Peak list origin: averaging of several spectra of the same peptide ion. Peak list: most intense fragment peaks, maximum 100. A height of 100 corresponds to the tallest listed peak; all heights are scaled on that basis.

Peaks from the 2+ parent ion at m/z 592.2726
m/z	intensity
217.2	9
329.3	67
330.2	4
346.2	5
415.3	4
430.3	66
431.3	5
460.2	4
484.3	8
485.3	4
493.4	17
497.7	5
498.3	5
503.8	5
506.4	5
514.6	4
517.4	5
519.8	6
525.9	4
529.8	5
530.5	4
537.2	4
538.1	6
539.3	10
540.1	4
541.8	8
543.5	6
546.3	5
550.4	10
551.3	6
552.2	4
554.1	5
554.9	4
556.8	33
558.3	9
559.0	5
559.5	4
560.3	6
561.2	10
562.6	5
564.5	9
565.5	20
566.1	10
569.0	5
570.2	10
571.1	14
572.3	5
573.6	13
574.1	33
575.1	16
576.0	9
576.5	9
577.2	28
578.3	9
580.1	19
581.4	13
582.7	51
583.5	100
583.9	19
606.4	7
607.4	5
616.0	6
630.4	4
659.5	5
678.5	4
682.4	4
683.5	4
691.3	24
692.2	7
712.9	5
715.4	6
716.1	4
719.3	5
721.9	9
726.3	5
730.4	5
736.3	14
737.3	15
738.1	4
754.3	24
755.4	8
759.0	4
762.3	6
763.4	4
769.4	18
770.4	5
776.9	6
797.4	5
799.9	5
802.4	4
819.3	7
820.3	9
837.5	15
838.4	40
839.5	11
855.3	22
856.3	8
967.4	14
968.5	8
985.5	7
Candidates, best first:
1. SEEFNFTPGR, almost certain
Calculated mass: 1182.5306 Da | Matched intensity: 43% | Backbone bonds with an ion: 6 of 9 | Source protein: Uncharacterized 91 kDa protein in cob intron (SPMIT.06, P05511) | Protein positions: 287-296 | Organism: Schizosaccharomyces pombe | Order taken from the database: S1-E2, P8-R10
Identified fragments: 329.3 [y3]; 430.3 [y4]; 577.2 [y5]; 691.3 [y6]; 838.4 [y7]; 967.4 [y8]; 484.3 [y8^2+]; 217.2 [b2]; 754.3 [b6]; 855.3 [b7]; 560.3 [y5-NH3]; 736.3 [b6-H2O]; 737.3 [b6-NH3]; 726.3 [a6]; 583.5 [prec-H2O^2+]; 431.3 [y4 13C]; 578.3 [y5 13C]; 692.2 [y6 13C]; 755.4 [b6 13C]; 839.5 [y7 13C]; 856.3 [b7 13C]; 968.5 [y8 13C]

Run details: Species of origin: Schizosaccharomyces pombe. Which fragmentation method? CID. Fragment masses are of low resolution, good to about 0.5 m/z.